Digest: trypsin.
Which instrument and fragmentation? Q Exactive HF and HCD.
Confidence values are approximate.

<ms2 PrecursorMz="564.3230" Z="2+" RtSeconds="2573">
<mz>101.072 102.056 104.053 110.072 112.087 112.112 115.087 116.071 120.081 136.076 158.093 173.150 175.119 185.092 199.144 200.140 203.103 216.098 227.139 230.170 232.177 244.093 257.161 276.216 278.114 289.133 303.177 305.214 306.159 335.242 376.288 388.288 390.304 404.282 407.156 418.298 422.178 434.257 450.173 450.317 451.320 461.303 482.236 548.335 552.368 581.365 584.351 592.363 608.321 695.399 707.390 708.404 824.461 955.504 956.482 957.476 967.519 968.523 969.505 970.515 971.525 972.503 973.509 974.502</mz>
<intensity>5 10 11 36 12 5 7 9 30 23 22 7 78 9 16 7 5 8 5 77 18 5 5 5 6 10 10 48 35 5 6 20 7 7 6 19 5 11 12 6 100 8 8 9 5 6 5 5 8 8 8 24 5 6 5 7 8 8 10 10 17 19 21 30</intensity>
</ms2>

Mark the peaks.
175.119 is y1 +R | 708.404 is y6 | 608.321 is b3 +[+304.2071]-DTS | 707.390 is b4 +V | 158.093 is y1-NH3 | 257.161 is y2-NH3 | 112.087 is R-NH3 immonium | 120.081 is F immonium | 305.214 is intact tag

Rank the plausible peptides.
[+304.2071]-DTSVFVR
How sure: 0.95

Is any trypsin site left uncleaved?
Missed sites: 0.

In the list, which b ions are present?
b3 and b4.

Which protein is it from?
UDP-glycosyltransferase 71D1 (UGT71D1, O82383), residues 163 to 169 (not unique: other genes encoding it, 4).

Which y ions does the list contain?
y1 and y6.